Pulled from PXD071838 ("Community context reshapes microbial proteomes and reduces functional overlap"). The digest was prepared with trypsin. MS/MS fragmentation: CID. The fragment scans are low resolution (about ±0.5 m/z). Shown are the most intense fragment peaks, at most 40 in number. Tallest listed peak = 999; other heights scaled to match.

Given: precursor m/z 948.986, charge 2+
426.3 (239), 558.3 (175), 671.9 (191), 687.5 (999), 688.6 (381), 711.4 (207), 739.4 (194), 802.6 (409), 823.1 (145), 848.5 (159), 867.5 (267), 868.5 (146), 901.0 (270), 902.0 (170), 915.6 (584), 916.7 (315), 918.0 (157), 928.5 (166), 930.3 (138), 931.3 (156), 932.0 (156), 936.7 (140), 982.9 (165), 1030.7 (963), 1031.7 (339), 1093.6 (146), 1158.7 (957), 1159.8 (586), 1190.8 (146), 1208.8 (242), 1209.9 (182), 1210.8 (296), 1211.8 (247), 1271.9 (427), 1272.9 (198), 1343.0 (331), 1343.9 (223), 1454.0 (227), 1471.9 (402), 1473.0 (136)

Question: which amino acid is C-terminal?
That is arginine (R).

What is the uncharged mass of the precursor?
1895.957 Da, which is the difference m/z − 1.00728 multiplied by 2.

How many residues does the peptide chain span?
Its length is 18 residues.

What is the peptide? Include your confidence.
PGVGDEALKDLDENGVIR - 0.99

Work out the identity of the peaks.
y6+ (687.5), y9+ (1030.7), y10+ (1158.7), y10+ M+1 (1159.8), y8+ (915.6), y11+ (1271.9), y7+ (802.6), y13+ (1471.9), y6+ M+1 (688.6), y9+ M+1 (1031.7), y12+ (1343.0), y8+ M+1 (916.7), b12+ (1210.8), b9+ (867.5), b12+ M+1 (1211.8), b5+ (426.3), b14+ or y13-H2O+ (1454.0), y12+ M+1 (1343.9), a8+ (711.4), y11+ M+1 (1272.9), b8+ (739.4), y12++ (671.9), y5+ (558.3), b10+ (982.9), b9+ M+1 (868.5), y13+ M+1 (1473.0)

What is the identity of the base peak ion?
You are looking at y6+ at m/z 687.5, which corresponds to the last 6 residues (ENGVIR), charge 1+.

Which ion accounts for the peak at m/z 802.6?
What appears at m/z 802.6 is y7+, namely the last 7 residues (DENGVIR), charge 1+.